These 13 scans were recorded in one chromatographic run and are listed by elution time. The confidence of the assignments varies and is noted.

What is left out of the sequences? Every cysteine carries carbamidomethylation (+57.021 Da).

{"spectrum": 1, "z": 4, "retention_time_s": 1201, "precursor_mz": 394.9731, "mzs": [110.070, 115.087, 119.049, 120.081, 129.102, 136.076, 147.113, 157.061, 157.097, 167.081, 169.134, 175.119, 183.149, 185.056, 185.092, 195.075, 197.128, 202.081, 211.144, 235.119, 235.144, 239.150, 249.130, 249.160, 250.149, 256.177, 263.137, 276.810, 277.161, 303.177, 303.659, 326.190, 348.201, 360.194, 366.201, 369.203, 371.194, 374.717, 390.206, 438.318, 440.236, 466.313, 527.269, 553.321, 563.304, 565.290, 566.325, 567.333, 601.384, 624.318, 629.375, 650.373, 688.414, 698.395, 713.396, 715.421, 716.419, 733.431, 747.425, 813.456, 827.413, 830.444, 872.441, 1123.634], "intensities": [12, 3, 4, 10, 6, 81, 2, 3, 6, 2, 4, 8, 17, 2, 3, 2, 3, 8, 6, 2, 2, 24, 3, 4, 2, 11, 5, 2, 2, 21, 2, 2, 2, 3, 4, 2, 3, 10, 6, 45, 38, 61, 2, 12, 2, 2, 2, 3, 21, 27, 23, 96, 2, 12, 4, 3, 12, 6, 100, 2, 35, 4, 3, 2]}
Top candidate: VRPLYSNPPIHGAR
Match probability: 99%
Alternatives: n/a
Fragment annotation: [(747.43, "y7"), (650.37, "y6"), (136.08, "immonium Y"), (466.31, "b4"), (438.32, "a4"), (440.24, "y4"), (239.15, "b2-17"), (629.38, "b5"), (601.38, "a5"), (303.18, "y3"), (183.15, "int PL-28"), (553.32, "y5"), (110.07, "immonium H"), (698.40, "b6-18"), (256.18, "b2"), (120.08, "b2-17^2"), (175.12, "y1"), (202.08, "int SN"), (211.14, "int PL"), (830.44, "b7"), (371.19, "y10^3"), (277.16, "y5^2"), (348.20, "int PIH")]

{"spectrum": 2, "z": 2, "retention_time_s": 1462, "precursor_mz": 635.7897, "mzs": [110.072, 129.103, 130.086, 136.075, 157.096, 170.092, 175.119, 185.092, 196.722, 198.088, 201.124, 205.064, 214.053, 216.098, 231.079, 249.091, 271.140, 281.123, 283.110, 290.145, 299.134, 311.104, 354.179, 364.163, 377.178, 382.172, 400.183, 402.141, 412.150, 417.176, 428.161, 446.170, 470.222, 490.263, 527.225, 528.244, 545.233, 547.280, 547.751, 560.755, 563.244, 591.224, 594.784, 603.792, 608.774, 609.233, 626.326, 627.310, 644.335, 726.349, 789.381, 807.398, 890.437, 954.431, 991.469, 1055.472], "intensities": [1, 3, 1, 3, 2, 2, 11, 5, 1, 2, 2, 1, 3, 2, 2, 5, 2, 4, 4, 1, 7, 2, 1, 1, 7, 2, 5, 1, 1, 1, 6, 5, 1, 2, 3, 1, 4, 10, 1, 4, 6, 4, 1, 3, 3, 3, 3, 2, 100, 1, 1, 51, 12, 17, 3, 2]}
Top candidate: GGTTM(ox)YPGLSDR
Match probability: 99%
Alternatives: n/a
Fragment annotation: [(644.34, "y6"), (807.40, "y7"), (954.43, "y8"), (890.44, "y8-64"), (175.12, "y1"), (547.28, "y5"), (377.18, "y3"), (299.13, "b4-18"), (563.24, "b6-64"), (249.09, "int TM(ox)"), (446.17, "b5-18"), (400.18, "b5-64"), (283.11, "int M(ox)Y-28"), (609.23, "b6-18"), (603.79, "precursor-64^2"), (626.33, "y6-18"), (136.08, "immonium Y"), (231.08, "int TM(ox)-18"), (627.31, "y6-17"), (216.10, "b3"), (198.09, "b3-18"), (311.10, "int M(ox)Y"), (1055.47, "y9"), (201.12, "int LS"), (490.26, "y4"), (789.38, "y7-18"), (528.24, "y9^2"), (470.22, "int PGLSD"), (412.15, "int TM(ox)Y"), (290.15, "y2")]

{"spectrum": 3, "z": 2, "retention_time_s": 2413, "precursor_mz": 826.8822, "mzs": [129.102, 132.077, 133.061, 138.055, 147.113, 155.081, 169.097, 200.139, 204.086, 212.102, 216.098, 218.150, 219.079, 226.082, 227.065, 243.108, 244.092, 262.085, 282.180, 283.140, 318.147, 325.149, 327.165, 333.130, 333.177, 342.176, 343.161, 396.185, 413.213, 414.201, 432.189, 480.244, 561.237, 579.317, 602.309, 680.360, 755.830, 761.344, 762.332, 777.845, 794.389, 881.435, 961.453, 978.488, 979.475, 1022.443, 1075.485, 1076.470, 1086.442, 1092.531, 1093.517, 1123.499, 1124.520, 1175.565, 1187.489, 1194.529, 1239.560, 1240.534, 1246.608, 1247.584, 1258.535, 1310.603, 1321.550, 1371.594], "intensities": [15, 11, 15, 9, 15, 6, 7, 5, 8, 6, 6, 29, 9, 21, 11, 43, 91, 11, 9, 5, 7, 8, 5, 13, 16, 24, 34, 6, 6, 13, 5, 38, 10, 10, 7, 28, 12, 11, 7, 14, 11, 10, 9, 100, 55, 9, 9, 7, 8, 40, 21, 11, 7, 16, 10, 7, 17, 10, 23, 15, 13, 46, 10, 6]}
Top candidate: N(deam)QVAM(ox)NPSNTVFDAK
Match probability: 85%
Alternatives: NQ(deam)VAM(ox)NPSNTVFDAK (15%)
Fragment annotation (top candidate): [(978.49, "y9"), (244.09, "b2"), (1310.60, "y12"), (1092.53, "y10"), (480.24, "y4"), (343.16, "b3"), (218.15, "y2"), (680.36, "y6"), (1246.61, "y12-64"), (226.08, "b2-18"), (1239.56, "y11"), (1175.57, "y11-64"), (333.18, "y3"), (147.11, "y1"), (129.10, "y1-18"), (414.20, "b4"), (227.07, "b2-17"), (262.09, "int M(ox)N"), (881.44, "y8"), (579.32, "y5"), (561.24, "b5"), (961.45, "y9-17"), (219.08, "int AM(ox)"), (325.15, "b3-18"), (318.15, "int VAM(ox)"), (216.10, "a2"), (396.19, "b4-18"), (212.10, "int NP"), (432.19, "int VAM(ox)N"), (200.14, "y2-18")]

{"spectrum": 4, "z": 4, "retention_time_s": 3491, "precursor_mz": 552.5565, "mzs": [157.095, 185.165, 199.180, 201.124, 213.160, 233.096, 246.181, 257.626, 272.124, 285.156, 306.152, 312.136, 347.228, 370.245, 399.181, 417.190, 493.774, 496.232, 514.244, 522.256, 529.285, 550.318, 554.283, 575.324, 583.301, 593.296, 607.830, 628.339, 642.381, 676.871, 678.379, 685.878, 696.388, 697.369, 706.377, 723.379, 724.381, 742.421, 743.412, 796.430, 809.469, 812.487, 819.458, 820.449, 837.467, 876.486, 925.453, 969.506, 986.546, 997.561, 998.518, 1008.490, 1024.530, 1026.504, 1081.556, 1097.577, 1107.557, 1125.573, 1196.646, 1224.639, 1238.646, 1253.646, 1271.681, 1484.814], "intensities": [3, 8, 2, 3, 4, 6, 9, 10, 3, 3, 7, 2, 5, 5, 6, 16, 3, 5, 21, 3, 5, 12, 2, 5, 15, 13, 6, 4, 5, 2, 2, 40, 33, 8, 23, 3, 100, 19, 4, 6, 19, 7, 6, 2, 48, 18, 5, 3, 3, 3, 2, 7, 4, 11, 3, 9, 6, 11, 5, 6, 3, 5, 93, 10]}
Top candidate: CVR(cit)PPIIVGDISRPAPMTVK
Match probability: 90%
Alternatives: n/a
Fragment annotation: [(724.38, "b6"), (1271.68, "y12"), (837.47, "b7"), (685.88, "y13^2"), (696.39, "a6"), (706.38, "b6-18"), (514.24, "b4"), (809.47, "a7"), (742.42, "y14^2"), (417.19, "b3"), (550.32, "y10^2"), (257.63, "b4^2"), (246.18, "y2"), (185.17, "int IV-28"), (306.15, "b5^2"), (607.83, "y11^2"), (233.10, "int MT"), (399.18, "b3-18"), (819.46, "b7-18"), (575.32, "y5"), (1196.65, "y11-18"), (496.23, "b4-18"), (347.23, "y3"), (743.41, "y7"), (213.16, "int IV"), (986.55, "y9"), (272.12, "int VGD"), (493.77, "y9^2"), (201.12, "int IS"), (676.87, "y13-18^2")]

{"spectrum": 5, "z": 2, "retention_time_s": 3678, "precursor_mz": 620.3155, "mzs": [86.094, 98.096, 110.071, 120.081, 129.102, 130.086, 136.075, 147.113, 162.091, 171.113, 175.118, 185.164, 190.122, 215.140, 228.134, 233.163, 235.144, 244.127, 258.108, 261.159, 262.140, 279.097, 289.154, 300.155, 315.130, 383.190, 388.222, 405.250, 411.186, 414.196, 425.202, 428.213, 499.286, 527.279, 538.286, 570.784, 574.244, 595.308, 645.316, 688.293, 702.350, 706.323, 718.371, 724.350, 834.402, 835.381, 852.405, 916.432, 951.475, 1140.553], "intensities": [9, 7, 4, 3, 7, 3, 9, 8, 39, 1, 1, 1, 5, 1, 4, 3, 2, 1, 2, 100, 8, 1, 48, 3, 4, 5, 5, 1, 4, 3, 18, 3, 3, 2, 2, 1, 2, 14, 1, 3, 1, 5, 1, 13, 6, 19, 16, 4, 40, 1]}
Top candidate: no peptide assigned

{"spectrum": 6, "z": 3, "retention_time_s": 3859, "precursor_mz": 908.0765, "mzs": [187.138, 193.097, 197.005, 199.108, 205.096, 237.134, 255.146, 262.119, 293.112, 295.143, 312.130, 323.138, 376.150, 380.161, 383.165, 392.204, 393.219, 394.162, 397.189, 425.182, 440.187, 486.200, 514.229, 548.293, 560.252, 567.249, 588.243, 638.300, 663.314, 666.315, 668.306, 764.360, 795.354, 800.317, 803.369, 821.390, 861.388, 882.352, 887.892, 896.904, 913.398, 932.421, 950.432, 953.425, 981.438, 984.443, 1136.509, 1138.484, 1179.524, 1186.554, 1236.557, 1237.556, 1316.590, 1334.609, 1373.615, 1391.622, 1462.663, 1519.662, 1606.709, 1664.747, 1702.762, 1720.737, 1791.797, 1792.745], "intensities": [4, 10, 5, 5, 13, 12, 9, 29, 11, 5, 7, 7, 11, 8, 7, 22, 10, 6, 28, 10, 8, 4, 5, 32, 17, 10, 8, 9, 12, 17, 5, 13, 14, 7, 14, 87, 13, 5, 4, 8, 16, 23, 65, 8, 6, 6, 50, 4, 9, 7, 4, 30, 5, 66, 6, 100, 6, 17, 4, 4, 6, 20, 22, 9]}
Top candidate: GFGYYETIAGGSGAGPTWEGTDGVHVH
Match probability: 99%
Alternatives: n/a
Fragment annotation: [(1391.62, "y13"), (821.39, "y8"), (1334.61, "y12"), (950.43, "y9"), (1136.51, "y10"), (548.29, "y5"), (1237.56, "y11"), (262.12, "b3"), (397.19, "a4"), (932.42, "y9-18"), (1791.80, "y19"), (392.20, "y3"), (1720.74, "y18"), (560.25, "a5"), (913.40, "b8-18"), (803.37, "y8-18"), (205.10, "b2"), (764.36, "y7"), (663.31, "y6"), (237.13, "y2-18"), (293.11, "int YE"), (376.15, "int YET-18"), (425.18, "b4"), (255.15, "y2"), (588.24, "b5"), (800.32, "b7-18"), (984.44, "b9-18"), (1702.76, "y18-18"), (1462.66, "y14"), (1373.62, "y13-18"), (394.16, "int YET"), (199.11, "int PT"), (514.23, "int PTWE"), (1316.59, "y12-18"), (1606.71, "y16")]

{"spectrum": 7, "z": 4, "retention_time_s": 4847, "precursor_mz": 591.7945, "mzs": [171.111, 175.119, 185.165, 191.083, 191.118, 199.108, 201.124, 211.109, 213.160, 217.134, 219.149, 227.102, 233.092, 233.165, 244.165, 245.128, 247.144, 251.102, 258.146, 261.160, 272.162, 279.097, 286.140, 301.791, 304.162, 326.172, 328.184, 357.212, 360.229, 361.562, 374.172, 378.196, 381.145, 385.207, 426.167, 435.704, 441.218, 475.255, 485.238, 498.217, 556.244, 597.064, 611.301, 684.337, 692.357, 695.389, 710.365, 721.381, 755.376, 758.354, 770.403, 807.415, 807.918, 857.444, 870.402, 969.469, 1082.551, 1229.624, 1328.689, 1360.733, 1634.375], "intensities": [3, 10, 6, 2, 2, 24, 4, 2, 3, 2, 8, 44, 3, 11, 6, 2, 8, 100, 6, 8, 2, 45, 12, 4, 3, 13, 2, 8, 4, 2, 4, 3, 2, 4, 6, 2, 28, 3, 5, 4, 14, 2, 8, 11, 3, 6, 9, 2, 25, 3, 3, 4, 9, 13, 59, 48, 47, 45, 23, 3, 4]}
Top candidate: DYFPEVN(deam)GIVFLVDAKDHER
Match probability: 90%
Alternatives: n/a
Fragment annotation: [(251.10, "a2"), (870.40, "y7"), (969.47, "y8"), (1082.55, "y9"), (279.10, "b2"), (1229.62, "y10"), (227.10, "int PE"), (441.22, "y3"), (755.38, "y6"), (199.11, "int PE-28"), (1328.69, "y11"), (556.24, "y4"), (326.17, "int PEV"), (286.14, "int N(deam)GI"), (233.17, "int FL-28"), (684.34, "y5"), (175.12, "y1"), (219.15, "int VF-28"), (247.14, "int VF"), (261.16, "int FL"), (611.30, "int PEVN(deam)GI"), (426.17, "b3"), (185.17, "int IV-28"), (485.24, "y8^2"), (374.17, "int FPE"), (807.42, "y14^2"), (360.23, "int IVF"), (498.22, "int PEVN(deam)G"), (385.21, "int VN(deam)GI"), (213.16, "int IV"), (171.11, "int GI"), (475.26, "int FLVD"), (304.16, "y2"), (378.20, "y6^2"), (245.13, "int FP"), (217.13, "int FP-28"), (435.70, "y7^2"), (328.18, "int LVD")]

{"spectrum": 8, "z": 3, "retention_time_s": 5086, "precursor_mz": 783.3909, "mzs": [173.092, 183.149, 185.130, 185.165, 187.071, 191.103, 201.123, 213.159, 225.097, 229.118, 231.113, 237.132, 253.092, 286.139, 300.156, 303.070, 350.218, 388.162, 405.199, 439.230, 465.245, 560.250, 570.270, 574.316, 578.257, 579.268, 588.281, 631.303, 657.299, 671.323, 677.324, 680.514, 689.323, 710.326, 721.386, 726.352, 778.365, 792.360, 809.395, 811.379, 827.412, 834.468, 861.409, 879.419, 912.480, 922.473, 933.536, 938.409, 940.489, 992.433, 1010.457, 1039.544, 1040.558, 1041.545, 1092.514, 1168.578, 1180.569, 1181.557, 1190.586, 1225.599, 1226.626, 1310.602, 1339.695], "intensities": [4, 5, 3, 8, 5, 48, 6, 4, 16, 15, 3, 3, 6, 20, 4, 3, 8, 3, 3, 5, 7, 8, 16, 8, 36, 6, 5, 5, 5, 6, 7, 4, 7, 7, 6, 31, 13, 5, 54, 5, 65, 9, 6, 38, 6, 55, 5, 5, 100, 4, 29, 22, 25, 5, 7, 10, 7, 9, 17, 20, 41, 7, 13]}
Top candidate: VIHDNFTIVEGLMTTVHSYTA
Match probability: 99%
Alternatives: n/a
Fragment annotation: [(940.49, "b8"), (827.41, "b7"), (922.47, "b8-18"), (809.40, "b7-18"), (191.10, "y2"), (879.42, "y8"), (578.26, "y5"), (726.35, "b6"), (1010.46, "y9"), (1039.54, "b9"), (286.14, "int VEG"), (1225.60, "b11"), (225.10, "int HS"), (229.12, "int VE"), (778.37, "y7"), (1168.58, "b10"), (350.22, "b3"), (560.25, "y5-18"), (185.17, "a2"), (465.25, "b4"), (677.32, "y6"), (1180.57, "y11"), (201.12, "int TV"), (253.09, "int HD"), (861.41, "y8-18"), (187.07, "int EG"), (439.23, "int TTVH"), (992.43, "y9-18"), (173.09, "y2-18"), (300.16, "int EGL"), (213.16, "b2"), (405.20, "b7-18^2"), (388.16, "int HSY"), (237.13, "int VH")]

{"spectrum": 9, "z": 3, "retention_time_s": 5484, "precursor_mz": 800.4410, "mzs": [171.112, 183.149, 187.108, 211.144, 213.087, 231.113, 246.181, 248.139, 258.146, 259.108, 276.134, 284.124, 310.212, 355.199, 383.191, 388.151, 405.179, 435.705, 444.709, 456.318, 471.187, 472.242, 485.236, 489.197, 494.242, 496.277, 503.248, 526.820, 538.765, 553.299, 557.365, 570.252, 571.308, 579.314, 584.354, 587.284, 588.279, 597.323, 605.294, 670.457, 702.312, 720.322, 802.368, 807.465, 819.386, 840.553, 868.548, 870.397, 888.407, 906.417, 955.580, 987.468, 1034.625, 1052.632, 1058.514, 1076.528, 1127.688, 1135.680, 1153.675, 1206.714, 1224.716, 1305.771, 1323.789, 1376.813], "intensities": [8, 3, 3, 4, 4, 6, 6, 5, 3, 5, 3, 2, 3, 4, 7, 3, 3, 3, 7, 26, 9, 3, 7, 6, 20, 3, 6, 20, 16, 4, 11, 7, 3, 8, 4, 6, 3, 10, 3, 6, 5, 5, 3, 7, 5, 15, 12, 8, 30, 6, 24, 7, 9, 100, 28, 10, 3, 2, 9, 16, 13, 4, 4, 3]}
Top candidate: QFETVDVSVAVATPN(deam)GLITPIVK
Match probability: 99%
Alternatives: n/a
Fragment annotation: [(1052.63, "y10"), (888.41, "b8-18"), (1058.51, "b10-18"), (456.32, "y4"), (955.58, "y9"), (526.82, "y10^2"), (1206.71, "y12-18"), (840.55, "y8"), (1224.72, "y12"), (557.37, "y5"), (1076.53, "b10"), (597.32, "int PN(deam)GLIT"), (1034.63, "y10-18"), (1153.68, "y11"), (171.11, "int VA"), (383.19, "int PN(deam)GL"), (987.47, "b9-18"), (489.20, "b4-17"), (246.18, "y2"), (587.28, "b5-18"), (906.42, "b8"), (702.31, "b6-18"), (819.39, "b7"), (248.14, "a2"), (720.32, "b6"), (259.11, "b2-17"), (1323.79, "y13"), (1305.77, "y13-18"), (211.14, "int PI"), (213.09, "int PN(deam)"), (183.15, "int PI-28"), (496.28, "int PN(deam)GLI"), (276.13, "b2"), (405.18, "b3"), (388.15, "b3-17"), (1376.81, "y14-18"), (258.15, "int SVA"), (187.11, "int VS"), (310.21, "int PIV"), (605.29, "b5"), (802.37, "b7-17"), (1135.68, "y11-18")]

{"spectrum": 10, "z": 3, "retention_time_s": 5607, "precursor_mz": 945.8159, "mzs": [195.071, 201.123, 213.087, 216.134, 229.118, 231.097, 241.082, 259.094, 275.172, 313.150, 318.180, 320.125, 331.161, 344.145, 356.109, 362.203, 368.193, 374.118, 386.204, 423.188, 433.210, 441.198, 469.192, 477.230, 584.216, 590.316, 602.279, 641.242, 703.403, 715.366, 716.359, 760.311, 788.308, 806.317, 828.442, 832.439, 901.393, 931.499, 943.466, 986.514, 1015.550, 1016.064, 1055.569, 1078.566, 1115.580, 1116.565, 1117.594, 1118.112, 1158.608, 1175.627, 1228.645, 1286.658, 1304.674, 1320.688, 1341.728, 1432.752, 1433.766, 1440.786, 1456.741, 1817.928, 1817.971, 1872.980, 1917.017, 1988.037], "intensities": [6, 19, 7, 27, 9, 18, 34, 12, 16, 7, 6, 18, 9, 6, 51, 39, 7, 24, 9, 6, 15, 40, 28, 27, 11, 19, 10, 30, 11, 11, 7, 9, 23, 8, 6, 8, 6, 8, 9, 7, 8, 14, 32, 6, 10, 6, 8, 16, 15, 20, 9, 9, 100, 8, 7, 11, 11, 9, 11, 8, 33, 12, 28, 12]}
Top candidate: EEDIDGFLVGGASLKPEFVEIIN(deam)SKQ
Match probability: 98%
Alternatives: n/a
Fragment annotation: [(1304.67, "y11"), (356.11, "b3-18"), (362.20, "y3"), (241.08, "b2-18"), (1817.97, "y17"), (641.24, "b6-18"), (469.19, "b4-18"), (1917.02, "y18"), (216.13, "int SK"), (477.23, "y4"), (374.12, "b3"), (788.31, "b7-18"), (590.32, "y5"), (201.12, "int SL"), (320.13, "int DGF"), (231.10, "a2"), (275.17, "y2"), (433.21, "int IDGF"), (259.09, "b2"), (715.37, "int PEFVEI"), (584.22, "b5-18"), (1433.77, "y12 iso1"), (1432.75, "y12"), (703.40, "y6"), (602.28, "int PEFVE"), (229.12, "int DI"), (331.16, "int N(deam)SK"), (1286.66, "y11-18"), (1015.55, "y19^2"), (1117.59, "y21^2"), (832.44, "y7"), (806.32, "b7"), (931.50, "y8"), (313.15, "int N(deam)SK-18"), (901.39, "b8-18"), (318.18, "int GFL"), (344.15, "int DID"), (1078.57, "y9")]

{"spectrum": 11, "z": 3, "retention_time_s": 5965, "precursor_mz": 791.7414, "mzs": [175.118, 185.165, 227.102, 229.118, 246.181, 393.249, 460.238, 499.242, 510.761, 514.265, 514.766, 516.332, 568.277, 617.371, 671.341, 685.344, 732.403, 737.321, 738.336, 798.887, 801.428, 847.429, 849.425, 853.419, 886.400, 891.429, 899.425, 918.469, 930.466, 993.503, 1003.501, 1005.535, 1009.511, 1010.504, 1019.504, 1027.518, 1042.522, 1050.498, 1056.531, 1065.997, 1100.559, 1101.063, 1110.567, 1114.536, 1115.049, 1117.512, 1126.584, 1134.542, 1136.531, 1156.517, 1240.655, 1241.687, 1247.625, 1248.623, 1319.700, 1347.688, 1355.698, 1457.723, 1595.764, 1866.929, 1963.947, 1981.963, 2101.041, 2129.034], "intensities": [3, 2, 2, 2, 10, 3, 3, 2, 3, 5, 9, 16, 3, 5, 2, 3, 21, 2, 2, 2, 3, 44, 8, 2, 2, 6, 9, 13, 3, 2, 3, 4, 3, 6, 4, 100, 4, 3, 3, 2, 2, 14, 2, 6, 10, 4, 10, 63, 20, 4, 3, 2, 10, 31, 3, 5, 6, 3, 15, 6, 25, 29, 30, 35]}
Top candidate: RVFITDDATDLVPEWLSFVK + a sodium ion in place of a proton (+21.982 Da) (site open)
Match probability: 90%
Alternatives: n/a
Fragment annotation: [(1027.52, "y8"), (1134.54, "b10"), (847.43, "b7"), (1963.95, "b17-17"), (732.40, "b6"), (516.33, "b4"), (918.47, "b8"), (1247.63, "b11"), (246.18, "y2"), (1126.58, "y9"), (1010.50, "y8-17"), (617.37, "b5"), (514.27, "y8^2"), (1117.51, "b10-17"), (1019.50, "b9"), (1009.51, "y8-18"), (393.25, "y3"), (930.47, "y7"), (229.12, "int DL")]

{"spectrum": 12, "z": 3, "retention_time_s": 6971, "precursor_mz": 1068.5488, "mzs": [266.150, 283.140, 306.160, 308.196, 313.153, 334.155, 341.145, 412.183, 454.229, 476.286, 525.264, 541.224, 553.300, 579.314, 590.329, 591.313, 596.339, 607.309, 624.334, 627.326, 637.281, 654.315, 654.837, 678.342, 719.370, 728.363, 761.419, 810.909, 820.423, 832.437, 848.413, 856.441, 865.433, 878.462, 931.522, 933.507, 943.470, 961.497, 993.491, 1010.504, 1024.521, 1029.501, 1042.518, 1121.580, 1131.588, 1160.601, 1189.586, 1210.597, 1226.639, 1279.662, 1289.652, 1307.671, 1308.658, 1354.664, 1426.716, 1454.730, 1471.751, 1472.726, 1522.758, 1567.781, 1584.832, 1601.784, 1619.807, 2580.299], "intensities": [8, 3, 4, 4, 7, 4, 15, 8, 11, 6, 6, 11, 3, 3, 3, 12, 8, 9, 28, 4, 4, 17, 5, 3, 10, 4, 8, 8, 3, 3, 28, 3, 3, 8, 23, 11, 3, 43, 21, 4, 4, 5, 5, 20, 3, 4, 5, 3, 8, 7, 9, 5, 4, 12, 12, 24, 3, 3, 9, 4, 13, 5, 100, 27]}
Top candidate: VAPDQLPPLPANEELPPAPIDSSIDKWFF
Match probability: 90%
Alternatives: n/a
Fragment annotation: [(1619.81, "y14"), (624.33, "b6"), (2580.30, "y23"), (931.52, "b9"), (341.15, "int PDQ"), (1584.83, "b15"), (591.31, "int PPAPID"), (1354.66, "y11"), (454.23, "int PDQL"), (541.22, "int PANEE"), (1522.76, "y13"), (607.31, "b6-17"), (266.15, "int PPA"), (412.18, "int APDQ"), (596.34, "a6"), (313.15, "y2"), (476.29, "int PPLPA"), (1601.78, "y14-18"), (1029.50, "y8"), (308.20, "int LPP"), (627.33, "y4"), (334.16, "int WF"), (306.16, "int WF-28"), (590.33, "int PPLPAN"), (1471.75, "b14"), (283.14, "int PAN")]

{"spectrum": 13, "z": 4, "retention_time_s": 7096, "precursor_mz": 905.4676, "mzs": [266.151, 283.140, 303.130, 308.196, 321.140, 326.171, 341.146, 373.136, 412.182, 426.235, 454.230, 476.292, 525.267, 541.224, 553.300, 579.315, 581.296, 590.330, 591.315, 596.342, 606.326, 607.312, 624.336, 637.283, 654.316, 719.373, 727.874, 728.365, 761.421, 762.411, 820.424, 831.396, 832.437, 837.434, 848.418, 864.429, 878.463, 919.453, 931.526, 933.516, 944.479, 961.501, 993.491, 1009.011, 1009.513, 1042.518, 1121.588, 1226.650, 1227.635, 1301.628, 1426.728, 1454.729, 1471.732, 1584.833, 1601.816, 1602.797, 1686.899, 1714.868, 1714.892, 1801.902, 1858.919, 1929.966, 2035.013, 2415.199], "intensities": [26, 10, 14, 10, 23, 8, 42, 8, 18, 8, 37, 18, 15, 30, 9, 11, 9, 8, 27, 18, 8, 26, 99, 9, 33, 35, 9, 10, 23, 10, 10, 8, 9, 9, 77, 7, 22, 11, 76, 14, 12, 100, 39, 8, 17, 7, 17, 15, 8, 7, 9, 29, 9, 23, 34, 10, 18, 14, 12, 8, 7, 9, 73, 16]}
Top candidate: VAPDQLPPLPANEELPPAPIDSSIDKWFFISGAS
Match probability: 60%
Alternatives: another sequence or form (40%)
Fragment annotation: [(624.34, "b6"), (931.53, "b9"), (2035.01, "y19"), (341.15, "int PDQ"), (454.23, "int PDQL"), (541.22, "int PANEE"), (1454.73, "b14-17"), (591.32, "int PPAPID"), (266.15, "int PPA"), (607.31, "b6-17"), (321.14, "y4"), (1584.83, "b15"), (412.18, "int APDQ"), (596.34, "a6"), (1009.51, "y19-17^2"), (303.13, "y4-18"), (308.20, "int LPP"), (283.14, "int PAN"), (728.37, "y7"), (1929.97, "b19-17"), (1471.73, "b14"), (1426.73, "y13-18"), (581.30, "y6"), (1009.01, "y19-18^2"), (326.17, "int PID"), (590.33, "int PPLPAN"), (606.33, "b6-18"), (373.14, "int NEE"), (1042.52, "y9")]

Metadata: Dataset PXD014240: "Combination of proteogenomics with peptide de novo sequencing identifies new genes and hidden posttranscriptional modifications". Species: Sordaria macrospora. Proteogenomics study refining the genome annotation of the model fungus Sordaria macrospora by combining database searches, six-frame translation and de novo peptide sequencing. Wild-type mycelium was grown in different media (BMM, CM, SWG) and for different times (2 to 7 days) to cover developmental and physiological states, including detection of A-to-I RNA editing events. Sample details: strain: R19027 (wild type); genotype: wild type; genome: PRJNA391581; material: mycelium; time: 7 days; medium: BMM liquid medium; method: trypsin digestion, pH 8. Protease used: trypsin.